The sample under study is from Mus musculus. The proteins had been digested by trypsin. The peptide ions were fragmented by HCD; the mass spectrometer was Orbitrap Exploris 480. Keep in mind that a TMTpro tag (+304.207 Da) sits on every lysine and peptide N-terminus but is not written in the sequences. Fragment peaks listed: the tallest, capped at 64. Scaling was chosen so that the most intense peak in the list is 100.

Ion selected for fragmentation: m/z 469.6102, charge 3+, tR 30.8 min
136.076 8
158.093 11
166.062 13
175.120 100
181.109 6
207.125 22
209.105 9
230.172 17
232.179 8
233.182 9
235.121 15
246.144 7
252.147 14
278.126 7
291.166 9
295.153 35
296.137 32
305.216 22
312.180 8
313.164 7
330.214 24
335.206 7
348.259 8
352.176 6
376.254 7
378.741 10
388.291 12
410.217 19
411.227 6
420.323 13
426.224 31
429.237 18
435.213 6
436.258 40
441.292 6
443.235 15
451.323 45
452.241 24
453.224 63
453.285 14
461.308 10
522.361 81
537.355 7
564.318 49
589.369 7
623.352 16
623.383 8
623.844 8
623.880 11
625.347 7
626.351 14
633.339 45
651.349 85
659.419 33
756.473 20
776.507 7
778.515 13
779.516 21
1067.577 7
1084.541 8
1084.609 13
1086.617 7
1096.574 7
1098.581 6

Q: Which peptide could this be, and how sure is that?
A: MQSPHAK (0.99)

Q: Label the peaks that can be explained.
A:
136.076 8 ?
158.093 11 ?
166.062 13 ?
175.120 100 ?
181.109 6 ?
207.125 22 ?
209.105 9 ?
230.172 17 ?
232.179 8 ?
233.182 9 ?
235.121 15 ?
246.144 7 ?
252.147 14 ?
278.126 7 ?
291.166 9 ?
295.153 35 ?
296.137 32 ?
305.216 22 cleaved tag
312.180 8 ?
313.164 7 ?
330.214 24 y3(2+)
335.206 7 ?
348.259 8 ?
352.176 6 ?
376.254 7 ?
378.741 10 y4(2+)
388.291 12 ?
410.217 19 ?
411.227 6 ?
420.323 13 ?
426.224 31 ?
429.237 18 ?
435.213 6 ?
436.258 40 b1
441.292 6 ?
443.235 15 b5(2+)
451.323 45 y1
452.241 24 ?
453.224 63 ?
453.285 14 ?
461.308 10 ?
522.361 81 y2
537.355 7 ?
564.318 49 b2
589.369 7 ?
623.352 16 a3
623.383 8 ?
623.844 8 ?
623.880 11 ?
625.347 7 ?
626.351 14 ?
633.339 45 b3-18
651.349 85 b3
659.419 33 y3
756.473 20 y4
776.507 7 ?
778.515 13 ?
779.516 21 ?
1067.577 7 ?
1084.541 8 ?
1084.609 13 ?
1086.617 7 ?
1096.574 7 ?
1098.581 6 ?

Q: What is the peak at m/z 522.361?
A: The peak at m/z 522.361 belongs to y2, i.e. the last 2 residues (AK), charge 1+.